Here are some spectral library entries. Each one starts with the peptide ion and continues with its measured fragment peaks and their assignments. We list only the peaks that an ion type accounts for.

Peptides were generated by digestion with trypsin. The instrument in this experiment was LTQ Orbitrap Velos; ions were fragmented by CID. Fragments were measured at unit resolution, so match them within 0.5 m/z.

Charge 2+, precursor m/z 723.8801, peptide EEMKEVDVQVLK
260.19 <10.48> [y2]
529.47 <12.04> [y9++]
586.43 <42.60> [y5]
587.42 <11.28> [y5 isotope]
594.99 <65.28> [y10++]
629.21 <19.87> [b5-H2O]
647.19 <10.11> [b5]
659.42 <15.15> [y11++]
701.46 <31.62> [y6]
702.43 <10.50> [y6 isotope]
714.69 <100.00> [p-H2O++]
800.52 <39.58> [y7]
801.52 <13.05> [y7 isotope]
843.38 <23.88> [b7-H2O]
844.42 <9.88> [b7-H2O isotope]
861.40 <14.53> [b7]
929.52 <65.38> [y8]
930.58 <21.47> [y8 isotope]
1057.60 <12.70> [y9]
1169.52 <14.66> [b10-H2O]
ID confidence: 0.99

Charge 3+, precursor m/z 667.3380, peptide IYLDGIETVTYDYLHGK
249.10 <5.42> [a2]
277.04 <4.98> [b2]
617.33 <1.45> [y5]
732.31 <1.59> [y6]
748.51 <10.17> [y13++]
806.05 <25.02> [y14++]
853.60 <3.34> [y15-H2O++]
862.58 <100.00> [y15++]
944.14 <18.21> [y16++]
996.42 <3.62> [y8]
997.51 <1.71> [y8 isotope]
ID confidence: 0.99